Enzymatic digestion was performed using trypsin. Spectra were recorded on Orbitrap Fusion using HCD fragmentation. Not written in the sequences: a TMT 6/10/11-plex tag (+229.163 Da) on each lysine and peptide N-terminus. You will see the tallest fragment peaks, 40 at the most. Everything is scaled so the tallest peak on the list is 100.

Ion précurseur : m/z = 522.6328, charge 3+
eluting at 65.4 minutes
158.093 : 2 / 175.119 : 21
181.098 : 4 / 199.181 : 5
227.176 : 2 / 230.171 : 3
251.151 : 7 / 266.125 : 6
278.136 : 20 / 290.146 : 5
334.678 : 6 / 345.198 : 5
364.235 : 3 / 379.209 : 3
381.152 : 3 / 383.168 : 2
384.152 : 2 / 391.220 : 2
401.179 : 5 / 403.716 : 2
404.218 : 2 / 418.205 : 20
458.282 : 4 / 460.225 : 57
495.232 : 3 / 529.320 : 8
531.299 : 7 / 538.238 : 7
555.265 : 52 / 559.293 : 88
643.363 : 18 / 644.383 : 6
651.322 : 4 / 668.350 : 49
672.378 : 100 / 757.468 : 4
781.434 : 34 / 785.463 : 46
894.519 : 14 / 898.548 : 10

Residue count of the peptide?
Peptide length = 11 residues.

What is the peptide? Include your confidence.
DDVIIILHQDR
Estimated confidence: 0.99

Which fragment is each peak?
158.093 = y1-NH3, 175.119 = y1, 199.181 = int(II-CO), 227.176 = int(II), 230.171 = tag ion, 251.151 = int(LH), 266.125 = int(HQ), 278.136 = y4++, 290.146 = y2, 334.678 = y5++, 345.198 = b1, 364.235 = int(ILH), 379.209 = int(LHQ), 381.152 = int(HQD), 391.220 = y6++, 401.179 = y3-NH3, 418.205 = y3, 460.225 = b2, 531.299 = a3, 538.238 = y4-NH3, 555.265 = y4, 559.293 = b3, 644.383 = a4, 651.322 = y5-NH3, 668.350 = y5, 672.378 = b4, 757.468 = a5, 781.434 = y6, 785.463 = b5, 894.519 = y7, 898.548 = b6

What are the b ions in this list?
b1, b2, b3, b4, b5 and b6.

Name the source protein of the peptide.
Uncharacterized protein, isoform B (Dmel\CG6972, A0A126GV06), residues 115 to 125; number of other genes with the same peptide: 1.